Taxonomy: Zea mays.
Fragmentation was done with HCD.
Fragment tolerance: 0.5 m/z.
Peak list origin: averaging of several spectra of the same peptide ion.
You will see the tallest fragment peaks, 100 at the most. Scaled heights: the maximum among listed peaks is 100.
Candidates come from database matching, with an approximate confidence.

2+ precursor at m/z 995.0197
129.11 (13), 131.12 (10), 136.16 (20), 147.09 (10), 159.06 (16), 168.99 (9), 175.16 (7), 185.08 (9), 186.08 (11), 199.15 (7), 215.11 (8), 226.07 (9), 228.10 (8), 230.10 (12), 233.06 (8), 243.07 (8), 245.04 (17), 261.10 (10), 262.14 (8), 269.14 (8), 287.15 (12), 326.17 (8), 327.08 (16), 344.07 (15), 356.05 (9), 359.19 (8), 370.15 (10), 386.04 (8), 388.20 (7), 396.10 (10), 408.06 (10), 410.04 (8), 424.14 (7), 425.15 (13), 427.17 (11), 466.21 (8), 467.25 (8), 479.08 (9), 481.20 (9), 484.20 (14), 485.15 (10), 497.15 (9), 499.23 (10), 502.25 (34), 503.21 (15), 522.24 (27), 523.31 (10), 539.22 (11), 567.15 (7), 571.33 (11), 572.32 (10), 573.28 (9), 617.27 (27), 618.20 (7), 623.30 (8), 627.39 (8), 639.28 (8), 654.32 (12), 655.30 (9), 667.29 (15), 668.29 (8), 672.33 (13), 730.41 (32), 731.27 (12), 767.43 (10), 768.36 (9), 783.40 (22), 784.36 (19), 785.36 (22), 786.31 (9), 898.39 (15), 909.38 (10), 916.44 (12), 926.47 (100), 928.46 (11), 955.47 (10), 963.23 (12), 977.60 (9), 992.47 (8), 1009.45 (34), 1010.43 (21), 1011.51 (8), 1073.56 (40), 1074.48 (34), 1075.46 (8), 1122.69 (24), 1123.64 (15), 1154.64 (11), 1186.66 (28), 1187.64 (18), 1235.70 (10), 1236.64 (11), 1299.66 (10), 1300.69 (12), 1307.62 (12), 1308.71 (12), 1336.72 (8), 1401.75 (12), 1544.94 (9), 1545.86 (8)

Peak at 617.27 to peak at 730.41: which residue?
Measured gap 113.14 versus residue mass 113.08: a match to leucine or isoleucine (L/I).

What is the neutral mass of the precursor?
Subtract 1.00728 from the m/z and multiply the result by 2: 1988.025 Da.

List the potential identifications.
SAQGTGSTLIM(+15.99)PVLDNQLK (almost certain)

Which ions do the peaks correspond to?
147.09 = y1 +K, 388.20 = y3 +QL, 617.27 = y5 +DN, 730.41 = y6 +L, 926.47 = y8 +PV, 1073.56 = y9 +M(+15.99), 1186.66 = y10 +I, 1299.66 = y11 +L, 1544.94 = y14 +GST, 159.06 = b2 +SA, 287.15 = b3 +Q, 344.07 = b4 +G, 916.44 = b10, 129.11 = y1-H2O, 370.15 = y3-H2O, 269.14 = b3-H2O, 326.17 = b4-H2O, 327.08 = b4-NH3, 427.17 = b5-H2O, 484.20 = b6-H2O, 571.33 = b7-H2O, 672.33 = b8-H2O, 785.36 = b9-H2O, 898.39 = b10-H2O, 131.12 = a2, 502.25 = y4 or b6, 618.20 = y5 isotope, 731.27 = y6 isotope, 1074.48 = y9 isotope, 1187.64 = y10 isotope, 1545.86 = y14 isotope

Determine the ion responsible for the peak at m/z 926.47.
You are looking at y8 at m/z 926.47, which corresponds to the last 8 residues (PVLDNQLK), charge 1+.

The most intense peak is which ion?
You are looking at y8 at m/z 926.47, which corresponds to the last 8 residues (PVLDNQLK), charge 1+.

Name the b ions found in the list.
b2, b3, b4 and b10.